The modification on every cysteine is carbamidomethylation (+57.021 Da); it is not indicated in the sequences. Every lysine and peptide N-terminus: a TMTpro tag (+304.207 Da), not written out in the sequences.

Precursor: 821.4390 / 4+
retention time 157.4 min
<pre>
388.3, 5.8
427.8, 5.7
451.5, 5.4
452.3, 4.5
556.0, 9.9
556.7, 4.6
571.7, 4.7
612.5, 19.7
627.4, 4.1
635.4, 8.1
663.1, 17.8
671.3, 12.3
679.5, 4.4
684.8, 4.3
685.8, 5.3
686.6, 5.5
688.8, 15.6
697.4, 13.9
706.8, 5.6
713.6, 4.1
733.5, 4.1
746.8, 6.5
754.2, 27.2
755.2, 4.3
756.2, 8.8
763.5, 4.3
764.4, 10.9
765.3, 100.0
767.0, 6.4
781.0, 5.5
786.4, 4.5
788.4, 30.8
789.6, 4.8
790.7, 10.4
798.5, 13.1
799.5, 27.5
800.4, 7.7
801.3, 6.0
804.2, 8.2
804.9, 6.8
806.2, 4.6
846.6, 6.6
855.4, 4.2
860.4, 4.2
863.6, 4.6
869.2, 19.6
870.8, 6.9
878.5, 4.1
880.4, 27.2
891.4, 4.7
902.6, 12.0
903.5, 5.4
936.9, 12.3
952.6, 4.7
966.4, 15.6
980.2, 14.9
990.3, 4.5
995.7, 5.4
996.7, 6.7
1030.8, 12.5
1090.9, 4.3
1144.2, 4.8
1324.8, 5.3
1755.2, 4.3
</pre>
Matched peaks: y13++ 765.3 | y15++ 880.4 | b9++ 612.5 | b14-H2O++ 869.2 | b10++ 663.1 | b16-H2O++ or b16-NH3++ 966.4 | y17++ 980.2 | y18++ 1030.8 | y16++ 936.9 | a3+ 671.3 | y10+ 902.6 | b8++ 556.0 | b6+ 996.7 | y4+ 388.3 | y10+ isotope 903.5 | b10+ 1324.8 | y21++ 1144.2
ID: FSCEPAGGLTSLTEPPKGPGFGVQAGL
Confidence: 0.90
Competing matches: none close
Chemical formula: C135[13C]14H234N32[15N]4O44S
Calculated mass: 3281.7251 Da
Mass error: +0.5 ppm
Matched intensity: 46%
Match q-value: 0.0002
Measured neutral mass: 3281.727 Da

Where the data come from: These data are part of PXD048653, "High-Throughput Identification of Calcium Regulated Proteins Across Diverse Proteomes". The sample derives from Homo sapiens. Proteome integral solubility alteration (PISA) thermal stability assays were used to find proteins whose thermostability changes with calcium, across human cell lysate, yeast lysate and mouse mitochondria. In these runs, HEK293T lysates treated with EGTA, calcium, magnesium or calcium plus magnesium were heated over a 42-62 °C gradient, and the soluble fractions were TMTpro-multiplexed and fractionated. Recorded for this sample: strain: HEK293T; material: cell lysate, soluble fraction after heating; treatment: thermal gradient 42-62 °C (PISA). Proteins were digested with trypsin. The peptide ions were fragmented by CID; the mass spectrometer was Orbitrap Eclipse. Fragment m/z values are accurate only to about 0.5.